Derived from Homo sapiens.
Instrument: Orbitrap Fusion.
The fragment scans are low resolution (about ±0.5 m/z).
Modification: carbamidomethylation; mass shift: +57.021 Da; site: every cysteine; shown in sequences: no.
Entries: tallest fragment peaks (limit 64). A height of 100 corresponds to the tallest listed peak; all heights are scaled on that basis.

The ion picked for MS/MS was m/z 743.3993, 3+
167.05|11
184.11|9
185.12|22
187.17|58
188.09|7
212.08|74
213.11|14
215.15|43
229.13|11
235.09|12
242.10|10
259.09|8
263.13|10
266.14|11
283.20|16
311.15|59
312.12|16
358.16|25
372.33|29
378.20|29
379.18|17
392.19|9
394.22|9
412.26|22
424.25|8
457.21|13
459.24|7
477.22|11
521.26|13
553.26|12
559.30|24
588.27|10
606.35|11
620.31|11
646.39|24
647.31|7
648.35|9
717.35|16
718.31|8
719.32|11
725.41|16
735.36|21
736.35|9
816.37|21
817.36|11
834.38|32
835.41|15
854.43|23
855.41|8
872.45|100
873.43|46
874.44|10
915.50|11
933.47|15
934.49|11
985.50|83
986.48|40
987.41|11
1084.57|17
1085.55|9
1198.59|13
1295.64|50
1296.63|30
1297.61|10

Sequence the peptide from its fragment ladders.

Precursor record: m/z 743.3993 | charge 3+ | neutral mass 2227.176 Da.

We read the y series from the C-terminus, starting from water plus a proton (19.018):
y(n) 185.12: +166.10 = an unassigned stretch
y(n) 242.10: +56.98 = G
y(n) 412.26: +170.16 = a gap that fits A + V, or G + L/I (order open)
y(n) 559.30: +147.04 = F
y(n) 646.39: +87.09 = S
y(n) 872.45: +226.06 = a gap that fits E + P, or L/I + L/I (order open)
y(n) 985.50: +113.05 = L/I
y(n) 1084.57: +99.07 = V
y(n) 1198.59: +114.02 = N
y(n) 1295.64: +97.05 = P
MH+ - last y ion: 932.54 = an unassigned stretch

With a proton (1.007) as the starting point, the b ladder from the N-terminus reads:
b2 215.15: +214.14 = a gap that fits D + V, or L/I + T (order open)
b3 378.20: +163.05 = Y
b4 477.22: +99.02 = V
b5 606.35: +129.13 = E
b6 735.36: +129.01 = E
b7 834.38: +99.02 = V
b8 933.47: +99.09 = V

Sequence with mass gaps: <214.14>YVEEVVPNVL<226.06>SF<170.16>G<166.10>. Leu and Ile weigh the same, so both are written L.

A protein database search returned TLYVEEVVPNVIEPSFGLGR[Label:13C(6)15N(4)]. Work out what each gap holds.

214.14 = TL (calculated 214.132)
226.06 = EP (calculated 226.095)
170.16 = GL (calculated 170.106)
166.10 = R[Label:13C(6)15N(4)] (calculated 166.109)
Whole peptide: calculated 2227.176 Da, measured 2227.176.

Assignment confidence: 99%
Explained peaks: y1 185.12; y2 242.10; y4 412.26; y5 559.30; y6 646.39; y7^2+ 372.33; y8 872.45; y9 985.50; y10 1084.57; y11 1198.59; y12 1295.64; y12^2+ 648.35; b2 215.15; b3 378.20; b4 477.22; b5 606.35; b6 735.36; b7 834.38; b8 933.47; y4-H2O 394.22; y7-H2O 725.41; y8-H2O 854.43; b4-H2O 459.24; b5-H2O 588.27; b6-H2O 717.35; b7-H2O 816.37; b8-H2O 915.50; a2 187.17; y6 13C 647.31; b6-H2O 13C 718.31; b6 13C 736.35; b7-H2O 13C 817.36; y8 13C 873.43; b8 13C 934.49; y9 13C 986.48; y10 13C 1085.55; y12 13C 1296.63